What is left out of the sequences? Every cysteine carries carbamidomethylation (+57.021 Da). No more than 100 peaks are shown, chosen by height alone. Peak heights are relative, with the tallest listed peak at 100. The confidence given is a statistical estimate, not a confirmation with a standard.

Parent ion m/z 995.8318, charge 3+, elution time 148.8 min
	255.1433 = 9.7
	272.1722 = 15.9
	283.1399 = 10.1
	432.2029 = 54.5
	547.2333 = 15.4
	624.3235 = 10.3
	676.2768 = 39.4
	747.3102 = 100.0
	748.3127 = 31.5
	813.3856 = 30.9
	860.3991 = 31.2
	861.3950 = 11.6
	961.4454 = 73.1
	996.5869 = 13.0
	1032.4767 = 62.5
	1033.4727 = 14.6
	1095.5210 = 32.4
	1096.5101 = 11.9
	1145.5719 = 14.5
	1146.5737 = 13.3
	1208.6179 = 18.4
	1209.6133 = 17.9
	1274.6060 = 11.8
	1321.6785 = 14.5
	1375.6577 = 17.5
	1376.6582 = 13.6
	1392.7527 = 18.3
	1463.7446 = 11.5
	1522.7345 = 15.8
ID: SFGLGHVDPANILAAFTELATIAEDCPR
Reliability: firm, 99%
Calculated monoisotopic mass: 2984.4702 Da | Share of listed intensity explained: 95% | Backbone bonds with an ion: 17 of 27
Explained peaks: 747.31 = y6 | 961.45 = y8 | 1032.48 = y9 | 432.20 = y3 | 676.28 = y5 | 1095.52 = b11 | 748.31 = y6+i | 860.40 = y7 | 813.39 = b8 | 1208.62 = b12 | 1392.75 = b14 | 1209.61 = b12+i | 1375.66 = y12 | 272.17 = y2 | 1522.73 = y13 | 547.23 = y4 | 1033.47 = y9+i | 1145.57 = y10 | 1321.68 = b13 | 1376.66 = y12+i | 1146.57 = y10+i | 1274.61 = y11 | 861.40 = y7+i | 1463.74 = b15 | 283.14 = PAN internal | 255.14 = y2-NH3

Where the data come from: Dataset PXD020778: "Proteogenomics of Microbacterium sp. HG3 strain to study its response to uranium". The sample material stems from Microbacterium sp. Sample conditions: strain: HG3. Protease used: trypsin. The spectra were recorded on Q Exactive HF.